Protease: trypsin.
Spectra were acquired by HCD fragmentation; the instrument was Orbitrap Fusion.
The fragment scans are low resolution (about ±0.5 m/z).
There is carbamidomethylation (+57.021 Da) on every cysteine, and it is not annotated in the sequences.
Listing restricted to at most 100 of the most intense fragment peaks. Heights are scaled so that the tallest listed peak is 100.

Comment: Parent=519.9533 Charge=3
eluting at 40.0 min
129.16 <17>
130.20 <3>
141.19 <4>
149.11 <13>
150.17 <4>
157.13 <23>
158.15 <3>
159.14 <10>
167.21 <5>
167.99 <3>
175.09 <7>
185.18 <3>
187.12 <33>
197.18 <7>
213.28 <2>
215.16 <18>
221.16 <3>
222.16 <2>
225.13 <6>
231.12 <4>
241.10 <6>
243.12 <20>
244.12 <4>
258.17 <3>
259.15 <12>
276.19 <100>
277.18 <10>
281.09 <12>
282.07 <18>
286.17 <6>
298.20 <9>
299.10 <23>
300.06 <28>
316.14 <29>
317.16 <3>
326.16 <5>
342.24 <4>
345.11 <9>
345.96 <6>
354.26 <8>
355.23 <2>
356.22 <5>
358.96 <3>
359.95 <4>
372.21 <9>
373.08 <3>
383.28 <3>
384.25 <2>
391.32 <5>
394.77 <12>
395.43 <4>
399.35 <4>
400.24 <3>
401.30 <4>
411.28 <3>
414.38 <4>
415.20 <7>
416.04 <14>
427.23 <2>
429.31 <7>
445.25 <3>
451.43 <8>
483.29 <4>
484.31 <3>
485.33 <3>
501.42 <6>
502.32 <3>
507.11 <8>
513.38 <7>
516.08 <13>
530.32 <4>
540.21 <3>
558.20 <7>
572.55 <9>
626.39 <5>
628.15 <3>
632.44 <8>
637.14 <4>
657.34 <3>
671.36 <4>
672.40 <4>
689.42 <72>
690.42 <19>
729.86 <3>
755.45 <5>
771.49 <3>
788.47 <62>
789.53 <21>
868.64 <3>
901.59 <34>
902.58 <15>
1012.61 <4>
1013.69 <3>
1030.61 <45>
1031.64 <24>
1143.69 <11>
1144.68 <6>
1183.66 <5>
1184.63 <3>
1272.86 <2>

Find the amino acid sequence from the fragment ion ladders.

Taking the precursor at m/z 519.9533 with its charge of 3+, we get a neutral mass of 1556.838 Da.

Starting from water plus a proton (19.018), the y series reads from the C-terminus:
y1 175.09: +156.07 = R
y2 276.19: +101.10 = T
y3 391.32: +115.13 = D
y5 632.44: +241.12 = maybe K/Q + L/I; order not shown
y6 689.42: +56.98 = G
y7 788.47: +99.05 = V
y8 901.59: +113.12 = L/I
y9 1030.61: +129.02 = E
y10 1143.69: +113.08 = L/I
y11 1272.86: +129.17 = E
The whole peptide (MH+) lies 284.99 above the last y ion, matching maybe E + R, or V + W; order not shown

The b-ion series, read from the N-terminus, with a start of 1.007 (one proton):
b 157.13: +156.12 = maybe R, or G + V; order not shown
b 286.17: +129.04 = E
b 415.20: +129.03 = E
b 657.34: +242.14 = maybe E + L/I, or K/Q + N; order not shown

Partial sequence: {156.12}EELELVG{241.12}DTR. Read L as L or I.

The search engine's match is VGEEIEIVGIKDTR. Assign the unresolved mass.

The gap of 156.12 is VG, calculated 156.090.
The gap of 241.12 is IK, calculated 241.179.
Whole peptide: calculated 1556.841 Da, measured 1556.838.

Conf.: 0.99
Marked peaks:
m/z 129.16: a2
m/z 157.13: b2
m/z 175.09: y1
m/z 259.15: y2-NH3
m/z 276.19: y2
m/z 286.17: b3
m/z 391.32: y3
m/z 394.77: y7++
m/z 415.20: b4
m/z 451.43: y8++
m/z 516.08: y9++
m/z 572.55: y10++
m/z 632.44: y5
m/z 657.34: b6
m/z 671.36: y6-H2O
m/z 672.40: y6-NH3
m/z 689.42: y6
m/z 690.42: y6 M+1
m/z 788.47: y7
m/z 789.53: y7 M+1
m/z 901.59: y8
m/z 902.58: y8 M+1
m/z 1012.61: y9-H2O
m/z 1013.69: y9-H2O M+1
m/z 1030.61: y9
m/z 1031.64: y9 M+1
m/z 1143.69: y10
m/z 1144.68: y10 M+1
m/z 1272.86: y11